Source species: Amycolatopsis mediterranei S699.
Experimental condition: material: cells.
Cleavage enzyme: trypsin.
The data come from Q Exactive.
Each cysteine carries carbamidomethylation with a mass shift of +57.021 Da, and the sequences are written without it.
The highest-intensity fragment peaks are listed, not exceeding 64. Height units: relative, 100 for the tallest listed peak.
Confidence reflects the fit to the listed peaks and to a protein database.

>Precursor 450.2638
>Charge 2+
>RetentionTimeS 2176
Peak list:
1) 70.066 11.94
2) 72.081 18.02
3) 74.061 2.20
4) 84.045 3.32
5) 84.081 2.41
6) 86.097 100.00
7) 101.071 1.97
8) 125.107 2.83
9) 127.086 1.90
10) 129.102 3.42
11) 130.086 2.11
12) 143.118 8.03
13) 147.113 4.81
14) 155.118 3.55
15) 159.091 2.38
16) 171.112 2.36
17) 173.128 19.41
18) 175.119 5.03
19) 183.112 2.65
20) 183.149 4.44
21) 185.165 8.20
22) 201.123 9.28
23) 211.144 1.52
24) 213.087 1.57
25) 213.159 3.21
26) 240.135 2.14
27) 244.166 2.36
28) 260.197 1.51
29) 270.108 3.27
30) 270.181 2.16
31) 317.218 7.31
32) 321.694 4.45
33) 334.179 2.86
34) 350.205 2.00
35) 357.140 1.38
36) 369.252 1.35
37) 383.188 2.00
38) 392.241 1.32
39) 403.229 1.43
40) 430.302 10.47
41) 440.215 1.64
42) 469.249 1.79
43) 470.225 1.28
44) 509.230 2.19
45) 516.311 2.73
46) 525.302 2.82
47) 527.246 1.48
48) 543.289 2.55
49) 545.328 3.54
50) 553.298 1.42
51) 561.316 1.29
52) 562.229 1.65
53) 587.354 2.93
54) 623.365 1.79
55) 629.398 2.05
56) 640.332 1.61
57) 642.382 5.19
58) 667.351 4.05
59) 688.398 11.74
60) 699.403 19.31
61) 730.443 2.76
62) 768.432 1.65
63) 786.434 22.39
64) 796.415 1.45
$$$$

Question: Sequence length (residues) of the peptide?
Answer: 9 amino acid residues.

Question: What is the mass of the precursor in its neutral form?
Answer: Subtract 1.00728 from the m/z and multiply the result by 2: 898.513 Da.

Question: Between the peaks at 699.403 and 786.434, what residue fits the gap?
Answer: The gap amounts to 87.031; the matching residue is serine (S) at residue mass 87.032.

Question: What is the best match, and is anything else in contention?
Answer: LSGPDLGIK, probability 99%

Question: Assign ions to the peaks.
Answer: 86.10 (imm. L/I), 786.43 (y8), 173.13 (a2), 699.40 (y7), 70.07 (imm. P), 430.30 (y4), 201.12 (b2), 143.12 (internal-LG-CO), 317.22 (y3), 642.38 (y6), 147.11 (y1), 321.69 (y6^2+), 545.33 (y5), 129.10 (y1-H2O), 270.11 (internal-GPD), 183.11 (b2-H2O), 84.08 (imm. K-NH3), 171.11 (internal-LG), 240.14 (b3-H2O), 130.09 (y1-NH3), 350.21 (y7^2+), 640.33 (b7), 213.09 (internal-PD), 260.20 (y2), 357.14 (internal-SGPD), 470.23 (b5)

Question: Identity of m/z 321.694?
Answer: m/z 321.694 is labelled y6^2+, which refers to the last 6 residues (PDLGIK), charge 2+.

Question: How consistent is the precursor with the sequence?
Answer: Taking 450.2635 as the calculated m/z, the error equals +0.7 ppm.

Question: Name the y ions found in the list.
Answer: y1, y2, y3, y4, y5, y6, y7 and y8.